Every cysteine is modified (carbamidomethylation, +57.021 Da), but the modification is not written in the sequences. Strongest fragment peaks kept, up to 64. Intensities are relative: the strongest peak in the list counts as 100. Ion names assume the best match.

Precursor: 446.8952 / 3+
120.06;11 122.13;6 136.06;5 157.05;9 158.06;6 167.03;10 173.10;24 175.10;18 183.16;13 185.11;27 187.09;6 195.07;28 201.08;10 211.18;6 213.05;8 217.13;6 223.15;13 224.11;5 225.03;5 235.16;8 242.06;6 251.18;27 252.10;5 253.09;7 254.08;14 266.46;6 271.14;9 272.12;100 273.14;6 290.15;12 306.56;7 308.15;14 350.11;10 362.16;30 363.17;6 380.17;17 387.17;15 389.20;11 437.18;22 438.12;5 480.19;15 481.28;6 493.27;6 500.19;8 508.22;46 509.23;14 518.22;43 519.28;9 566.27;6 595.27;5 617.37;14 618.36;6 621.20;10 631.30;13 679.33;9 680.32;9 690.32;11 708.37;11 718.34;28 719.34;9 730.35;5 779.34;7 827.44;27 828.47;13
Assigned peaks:
a2: 167.03
y1: 185.11
b2: 195.07
y2: 272.12
b3-H2O: 290.15
b3: 308.15
y3: 387.17
b4: 437.18
b4 isotope: 438.12
y4-H2O: 500.19
b5: 508.22
b5 isotope: 509.23
y4: 518.22
y4 isotope: 519.28
y5: 631.30
b7-H2O: 690.32
b7: 708.37
y6: 718.34
y6 isotope: 719.34
Best match: HGLEAISIMDSR[+10.0083]
P(correct): 99%
Molecular formula: C49[13C]6H93N13[15N]4O19S | Calculated mass: 1337.6637 Da | Share of listed intensity explained: 48% | From protein: Valine--tRNA ligase (VARS1, P26640) | Taxon: Homo sapiens | Measured neutral mass: 1337.664 Da | Order not shown by the fragments: H1-G2

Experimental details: The sample originates from Homo sapiens. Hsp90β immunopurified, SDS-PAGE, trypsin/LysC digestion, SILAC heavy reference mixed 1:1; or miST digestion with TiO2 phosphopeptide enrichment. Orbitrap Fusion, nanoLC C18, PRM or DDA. MS/MS acquired on Orbitrap Fusion. Expect fragment mass errors of up to 0.5 m/z.